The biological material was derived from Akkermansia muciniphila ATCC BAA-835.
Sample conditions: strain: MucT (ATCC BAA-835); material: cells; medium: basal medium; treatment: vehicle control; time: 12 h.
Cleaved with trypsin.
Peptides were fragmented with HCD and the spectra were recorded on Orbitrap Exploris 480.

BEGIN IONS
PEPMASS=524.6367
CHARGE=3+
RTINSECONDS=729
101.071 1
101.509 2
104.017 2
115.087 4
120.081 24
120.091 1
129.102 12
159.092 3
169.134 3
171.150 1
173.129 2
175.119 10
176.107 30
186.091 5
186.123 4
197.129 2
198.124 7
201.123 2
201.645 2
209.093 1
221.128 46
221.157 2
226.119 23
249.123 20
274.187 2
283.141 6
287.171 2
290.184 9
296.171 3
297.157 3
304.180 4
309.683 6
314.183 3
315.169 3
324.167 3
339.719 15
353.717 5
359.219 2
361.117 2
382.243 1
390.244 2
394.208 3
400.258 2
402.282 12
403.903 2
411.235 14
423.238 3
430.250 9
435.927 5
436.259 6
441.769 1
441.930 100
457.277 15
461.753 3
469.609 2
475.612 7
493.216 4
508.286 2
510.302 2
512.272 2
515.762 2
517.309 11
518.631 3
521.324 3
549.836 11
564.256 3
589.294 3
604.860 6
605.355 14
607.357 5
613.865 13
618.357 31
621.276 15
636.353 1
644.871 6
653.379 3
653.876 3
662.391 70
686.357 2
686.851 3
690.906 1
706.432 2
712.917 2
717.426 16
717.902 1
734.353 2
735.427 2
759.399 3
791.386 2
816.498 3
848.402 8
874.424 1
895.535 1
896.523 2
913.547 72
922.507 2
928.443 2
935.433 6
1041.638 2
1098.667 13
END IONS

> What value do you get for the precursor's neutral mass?
Computed: 1570.888 Da. Method: (m/z − 1.00728) × 3.

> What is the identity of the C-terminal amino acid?
R (arginine).

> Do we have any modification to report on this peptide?
Nope.

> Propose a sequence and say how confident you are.
FTPQGKPVVTDVKR (confidence 99%)

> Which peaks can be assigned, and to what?
101.071	immonium Q
120.081	immonium F
169.134	int PV-28
173.129	int VT-28
175.119	y1
186.123	int GK
197.129	int PV
198.124	int PQ-28
201.123	int VT
201.645	y3^2
221.128	a2
226.119	int PQ
249.123	b2
283.141	int PQG
309.683	y5^2
314.183	int QGK
359.219	y6^2
382.243	int GKPV
402.282	y3
411.235	int PQGK
441.930	y12^3
457.277	y8^2
475.612	y13^3
508.286	int PQGKP
512.272	int PVVTD
517.309	y4
518.631	precursor-18^3
521.324	y9^2
549.836	y10^2
604.860	y11-18^2
605.355	y11-17^2
607.357	int PQGKPV
613.865	y11^2
618.357	y5
653.379	y12-18^2
653.876	y12-17^2
662.391	y12^2
712.917	y13^2
717.426	y6
816.498	y7
895.535	y8-18
896.523	y8-17
913.547	y8
1041.638	y9
1098.667	y10